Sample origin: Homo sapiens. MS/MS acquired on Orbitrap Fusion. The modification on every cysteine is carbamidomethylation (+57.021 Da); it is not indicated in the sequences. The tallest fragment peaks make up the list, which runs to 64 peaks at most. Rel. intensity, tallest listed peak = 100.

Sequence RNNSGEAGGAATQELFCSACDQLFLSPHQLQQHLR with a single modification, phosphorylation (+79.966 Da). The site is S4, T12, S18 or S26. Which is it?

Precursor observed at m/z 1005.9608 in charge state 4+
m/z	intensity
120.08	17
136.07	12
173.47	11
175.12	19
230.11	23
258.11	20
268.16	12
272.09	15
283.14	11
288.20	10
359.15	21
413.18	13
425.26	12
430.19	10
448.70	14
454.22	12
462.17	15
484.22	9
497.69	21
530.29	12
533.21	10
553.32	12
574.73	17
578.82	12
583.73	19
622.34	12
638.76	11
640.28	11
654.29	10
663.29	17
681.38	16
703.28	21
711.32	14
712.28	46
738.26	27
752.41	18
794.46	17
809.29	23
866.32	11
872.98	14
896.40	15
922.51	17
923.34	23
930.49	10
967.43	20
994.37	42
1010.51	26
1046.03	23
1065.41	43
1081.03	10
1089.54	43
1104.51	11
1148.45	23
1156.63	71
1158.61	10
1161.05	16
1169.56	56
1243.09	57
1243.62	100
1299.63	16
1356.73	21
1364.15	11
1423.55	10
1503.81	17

Ion(s) b6 at 738.26, b10 at 994.37 and b11 at 1065.41: match for S4, no match for T12. Localization to S4 is in line with b11 at 1065.41, y19(2+) at 1169.56 and y20(2+) at 1243.09; localization to S18 is not. Agreement with b11 at 1065.41, y19(2+) at 1169.56 and y20(2+) at 1243.09 is found for S4 but not for S26. S4 carries the modification: RNNS[+79.9663]GEAGGAATQELFCSACDQLFLSPHQLQQHLR.

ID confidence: very high, 99%
Assigned peaks: imm F at 120.08, y1 at 175.12, int(TQ) at 230.11, int(QE) at 258.11, y2 at 288.20, int(TQE) at 359.15, b9-H3PO4(2+) at 413.18, y3 at 425.26, int(ATQE) at 430.19, b10-H3PO4(2+) at 448.70, b4-H3PO4 at 454.22, b9(2+) at 462.17, b11-H3PO4(2+) at 484.22, b10(2+) at 497.69, y8(2+) at 530.29, b11(2+) at 533.21, y4 at 553.32, b12-H2O(2+) at 574.73, y9(2+) at 578.82, b12(2+) at 583.73, y10(2+) at 622.34, b13-H2O(2+) at 638.76, b6-H3PO4 at 640.28, b14-H3PO4(2+) at 663.29, y5 at 681.38, b14-H2O(2+) at 703.28, b7-H3PO4 at 711.32, b14(2+) at 712.28, b6 at 738.26, y12(2+) at 752.41, y6 at 794.46, b7 at 809.29, b8 at 866.32, y14(2+) at 872.98, b10-H3PO4 at 896.40, y7 at 922.51, b9 at 923.34, y15(2+) at 930.49, b11-H3PO4 at 967.43, b10 at 994.37, y16(2+) at 1010.51, y17(2+) at 1046.03, b11 at 1065.41, y18-NH3(2+) at 1081.03, y18(2+) at 1089.54, b12-H2O at 1148.45, y9 at 1156.63, y19-NH3(2+) at 1161.05, y19(2+) at 1169.56, y20(2+) at 1243.09, y21(2+) at 1299.63, y22(2+) at 1364.15, b14 at 1423.55, y12 at 1503.81